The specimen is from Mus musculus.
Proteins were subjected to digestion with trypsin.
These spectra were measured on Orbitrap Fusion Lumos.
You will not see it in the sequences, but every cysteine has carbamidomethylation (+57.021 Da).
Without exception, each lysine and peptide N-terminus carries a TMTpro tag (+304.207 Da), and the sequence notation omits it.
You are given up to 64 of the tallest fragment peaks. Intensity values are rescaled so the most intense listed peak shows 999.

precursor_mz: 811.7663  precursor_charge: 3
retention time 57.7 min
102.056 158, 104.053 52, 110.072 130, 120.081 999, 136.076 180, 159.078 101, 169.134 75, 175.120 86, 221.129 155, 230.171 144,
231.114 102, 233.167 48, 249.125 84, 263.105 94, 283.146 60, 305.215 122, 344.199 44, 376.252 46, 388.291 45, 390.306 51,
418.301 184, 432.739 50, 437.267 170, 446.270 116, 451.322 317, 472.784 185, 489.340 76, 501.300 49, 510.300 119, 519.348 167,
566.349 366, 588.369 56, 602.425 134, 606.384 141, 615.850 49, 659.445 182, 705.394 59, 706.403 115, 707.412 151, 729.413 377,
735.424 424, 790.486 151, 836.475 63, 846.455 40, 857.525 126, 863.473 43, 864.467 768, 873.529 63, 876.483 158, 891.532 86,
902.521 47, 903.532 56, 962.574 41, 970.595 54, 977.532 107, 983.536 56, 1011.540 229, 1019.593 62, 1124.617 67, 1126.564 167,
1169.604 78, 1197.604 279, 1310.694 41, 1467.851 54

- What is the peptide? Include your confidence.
  LTSEEFNAIFTFYDK (confidence 0.99)

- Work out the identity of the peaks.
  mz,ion
102.056,immonium E
120.081,immonium F
136.076,immonium Y
221.129,int FT-CO
231.114,int FT-H2O
249.125,int FT
305.215,tag ion
390.306,a1
418.301,b1
451.322,y1
519.348,b2
566.349,y2
588.369,b3-H2O
606.384,b3
729.413,y3
735.424,b4
836.475,a5
846.455,b5-H2O
864.467,b5
876.483,y4
977.532,y5
983.536,a6
1011.540,b6

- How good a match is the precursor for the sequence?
  The m/z calculates to 811.7660, so the error is +0.4 ppm.

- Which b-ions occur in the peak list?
  b1, b2, b3, b4, b5 and b6.

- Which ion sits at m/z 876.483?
  m/z 876.483 is due to y4, that is, the last 4 residues (FYDK), charge 1+.

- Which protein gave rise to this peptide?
  Calretinin (Calb2, Q08331), residues 195 to 209.